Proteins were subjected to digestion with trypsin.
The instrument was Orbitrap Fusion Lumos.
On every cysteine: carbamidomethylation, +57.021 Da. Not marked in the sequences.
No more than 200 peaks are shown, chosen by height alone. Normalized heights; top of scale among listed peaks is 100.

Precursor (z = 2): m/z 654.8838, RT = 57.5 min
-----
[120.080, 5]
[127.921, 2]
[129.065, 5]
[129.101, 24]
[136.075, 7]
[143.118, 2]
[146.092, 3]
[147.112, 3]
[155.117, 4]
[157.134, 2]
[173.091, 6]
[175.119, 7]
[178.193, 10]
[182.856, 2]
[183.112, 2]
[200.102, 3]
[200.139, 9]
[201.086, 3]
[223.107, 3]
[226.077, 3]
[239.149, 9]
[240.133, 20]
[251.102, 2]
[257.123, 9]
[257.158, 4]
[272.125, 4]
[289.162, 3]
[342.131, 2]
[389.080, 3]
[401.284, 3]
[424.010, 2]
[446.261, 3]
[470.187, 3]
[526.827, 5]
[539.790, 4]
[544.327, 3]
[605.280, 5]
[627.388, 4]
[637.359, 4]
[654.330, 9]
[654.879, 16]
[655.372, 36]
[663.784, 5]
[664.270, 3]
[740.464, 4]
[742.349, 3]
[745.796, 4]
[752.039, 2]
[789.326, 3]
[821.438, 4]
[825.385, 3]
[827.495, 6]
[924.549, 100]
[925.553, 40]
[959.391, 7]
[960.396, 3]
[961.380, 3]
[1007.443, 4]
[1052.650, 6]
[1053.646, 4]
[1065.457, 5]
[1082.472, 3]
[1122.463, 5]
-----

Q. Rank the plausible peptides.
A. {"GAQKPSPLELIR": "secure, 99%"}

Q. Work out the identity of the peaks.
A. 129.065: b2, 175.119: y1, 257.123: b3, 401.284: y3, 526.827: y9²⁺, 654.879: p²⁺, 740.464: y6, 827.495: y7, 924.549: y8, 925.553: y8 M+1, 1052.650: y9, 1053.646: y9 M+1

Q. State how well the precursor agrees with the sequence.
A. Theoretical m/z = 654.8853, thus error = -2.4 ppm.

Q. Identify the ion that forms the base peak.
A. Assignment for m/z 924.549: y8, i.e. the last 8 residues (PSPLELIR), charge 1+.

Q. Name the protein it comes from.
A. Putative monooxygenase p33MONOX (KIAA1191, Q96A73), residues 246 to 257.

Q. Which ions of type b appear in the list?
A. b2 and b3.